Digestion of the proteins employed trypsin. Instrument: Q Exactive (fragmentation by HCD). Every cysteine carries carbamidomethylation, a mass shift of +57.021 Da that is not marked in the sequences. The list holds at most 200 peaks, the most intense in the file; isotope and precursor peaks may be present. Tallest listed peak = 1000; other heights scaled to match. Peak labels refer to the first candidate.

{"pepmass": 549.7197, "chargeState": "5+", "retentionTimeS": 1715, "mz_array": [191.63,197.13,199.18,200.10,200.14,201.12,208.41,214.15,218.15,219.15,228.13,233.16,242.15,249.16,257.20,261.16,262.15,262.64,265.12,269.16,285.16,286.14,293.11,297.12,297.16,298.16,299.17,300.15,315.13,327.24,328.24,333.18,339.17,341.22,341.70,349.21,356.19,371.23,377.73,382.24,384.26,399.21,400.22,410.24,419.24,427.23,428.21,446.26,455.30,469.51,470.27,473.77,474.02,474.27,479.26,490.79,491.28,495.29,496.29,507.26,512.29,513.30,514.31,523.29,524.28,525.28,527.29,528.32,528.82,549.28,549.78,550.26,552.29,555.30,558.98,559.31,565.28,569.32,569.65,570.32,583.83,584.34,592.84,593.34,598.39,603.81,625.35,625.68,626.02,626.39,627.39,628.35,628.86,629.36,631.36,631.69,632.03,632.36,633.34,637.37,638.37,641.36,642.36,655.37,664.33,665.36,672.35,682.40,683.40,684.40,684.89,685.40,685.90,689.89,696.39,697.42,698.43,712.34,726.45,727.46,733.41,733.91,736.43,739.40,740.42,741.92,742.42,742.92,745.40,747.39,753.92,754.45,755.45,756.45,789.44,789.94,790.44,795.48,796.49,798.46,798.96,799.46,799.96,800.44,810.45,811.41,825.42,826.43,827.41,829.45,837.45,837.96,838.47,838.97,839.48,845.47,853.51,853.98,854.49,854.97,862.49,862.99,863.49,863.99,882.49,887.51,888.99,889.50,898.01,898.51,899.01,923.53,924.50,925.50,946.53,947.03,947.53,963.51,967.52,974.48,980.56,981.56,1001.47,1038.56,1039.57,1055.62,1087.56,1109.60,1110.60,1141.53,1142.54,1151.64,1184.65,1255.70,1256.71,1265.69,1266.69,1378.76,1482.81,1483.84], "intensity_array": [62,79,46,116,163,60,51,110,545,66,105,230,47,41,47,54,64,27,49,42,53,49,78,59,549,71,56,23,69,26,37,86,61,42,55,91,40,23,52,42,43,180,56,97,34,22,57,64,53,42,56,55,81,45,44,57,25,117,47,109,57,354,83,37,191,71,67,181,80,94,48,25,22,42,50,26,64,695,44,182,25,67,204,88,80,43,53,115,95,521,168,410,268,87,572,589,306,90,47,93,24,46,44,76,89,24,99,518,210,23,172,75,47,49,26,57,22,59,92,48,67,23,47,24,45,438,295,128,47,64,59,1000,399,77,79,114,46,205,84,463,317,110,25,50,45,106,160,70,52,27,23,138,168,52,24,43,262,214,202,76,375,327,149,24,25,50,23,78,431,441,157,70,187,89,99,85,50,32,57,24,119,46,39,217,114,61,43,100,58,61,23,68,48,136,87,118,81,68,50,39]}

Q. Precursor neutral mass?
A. Neutral mass: 2743.562 Da; formula: (m/z − 1.00728) × 5.

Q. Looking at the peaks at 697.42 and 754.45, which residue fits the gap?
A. With a residue mass of 57.02, glycine (G) matches the gap of 57.03.

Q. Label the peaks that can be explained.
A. y2 +AK 218.15, y3 +D 333.18, y4 +L 446.26, y6 +PE 672.35, y7 +K 800.44, y9 +VR 1055.62, y9(2+) 528.32, y10 +E 1184.65, y10(2+) 592.84, y11 +A 1255.70, y11(2+) 628.35, y11(3+) 419.24, y12(2+) +I 684.89, y13 +N 1482.81, y13(2+) 741.92, y14(2+) +I 798.46, y15(2+) +Q 862.49, y16(2+) +A 898.01, y17(2+) +P 946.53, y17(3+) 631.36, b3 +KVV 327.24, b5 +AD 513.30, b6 +I 626.39, b7 +A 697.42, b7(2+) 349.21, b8 +G 754.45, b8(2+) 377.73, b9 +V 853.51, y2-H2O 200.14, y2-NH3 201.12, y8-NH3(2+) 470.27, y10-H2O(2+) 583.83, y13-NH3(2+) 733.41, y14-H2O(2+) 789.44, y14-NH3(2+) 789.94, y15-NH3(2+) 853.98, y16-H2O(2+) 888.99, y16-NH3(2+) 889.50, b5-H2O 495.29, b8-H2O 736.43, a6 598.39, a8 726.45, int(VP) 197.13, int(AQ) 200.10, int(QI-CO) 214.15, int(IN) 228.13, int(QI) 242.15, int(VAD) 286.14, int(PAQ) 297.16, int(NIA) 299.17, int(ADI) 300.15, int(INI) 341.22, int(QIN) 356.19, int(PAQI) 410.24, int(NIAE) 428.21, int(PAQIN) 524.28, int(PAQINI) 637.37, y2 iso1 219.15, int(PAQ) iso1 298.16, b5 iso1 514.31, y9(2+) iso1 528.82, y10(2+) iso1 593.34, b6 iso1 627.39, y11(2+) iso1 628.86, y17(3+) iso1 631.69, y17(3+) iso2 632.03, y17(3+) iso3 632.36, int(PAQINI) iso1 638.37, y12(2+) iso1 685.40, b7 iso1 698.43, a8 iso1 727.46, y13-NH3(2+) iso1 733.91, y13(2+) iso1 742.42, y13(2+) iso2 742.92, b8 iso1 755.45, b8 iso2 756.45, y14-NH3(2+) iso1 790.44, y14(2+) iso1 798.96, y14(2+) iso2 799.46, y14(2+) iso3 799.96, y15(2+) iso1 862.99, y15(2+) iso2 863.49, y15(2+) iso3 863.99, y16(2+) iso1 898.51, y16(2+) iso2 899.01, y17(2+) iso1 947.03, y17(2+) iso2 947.53

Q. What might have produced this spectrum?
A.
1. KVVADIAGVPAQINIAEVRKPELDAK, 0.99

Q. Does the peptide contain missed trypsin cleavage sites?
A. The count is 2, after K1 and R19.

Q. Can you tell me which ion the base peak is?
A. It is b8 at m/z 754.45: the first 8 residues (KVVADIAG), charge 1+.